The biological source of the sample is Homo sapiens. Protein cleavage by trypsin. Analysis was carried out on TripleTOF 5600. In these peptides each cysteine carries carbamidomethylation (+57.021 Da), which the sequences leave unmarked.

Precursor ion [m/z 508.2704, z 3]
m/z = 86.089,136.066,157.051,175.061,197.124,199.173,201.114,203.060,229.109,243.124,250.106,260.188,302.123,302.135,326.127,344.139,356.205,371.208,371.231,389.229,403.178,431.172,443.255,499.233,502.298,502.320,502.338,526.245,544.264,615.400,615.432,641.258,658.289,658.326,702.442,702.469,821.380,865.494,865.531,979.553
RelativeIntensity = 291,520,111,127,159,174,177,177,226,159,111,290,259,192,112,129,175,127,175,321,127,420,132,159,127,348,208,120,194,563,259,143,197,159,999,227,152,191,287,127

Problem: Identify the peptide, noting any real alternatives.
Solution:
1. SDVEINYSLIEIK, probability 99%

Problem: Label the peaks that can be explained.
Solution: 702.442 -> y6, 615.400 -> y5, 431.172 -> b4, 502.320 -> y4, 544.264 -> b5, 302.135 -> b3, 865.494 -> y7, 371.231 -> y3-H2O, 821.380 -> b7, 979.553 -> y8, 526.245 -> b5-H2O

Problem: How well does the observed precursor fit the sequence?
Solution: Theory gives m/z 508.2715; the error is then -2.1 ppm.

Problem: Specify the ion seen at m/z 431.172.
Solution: For m/z 431.172, the assignment is b4: the first 4 residues (SDVE), charge 1+.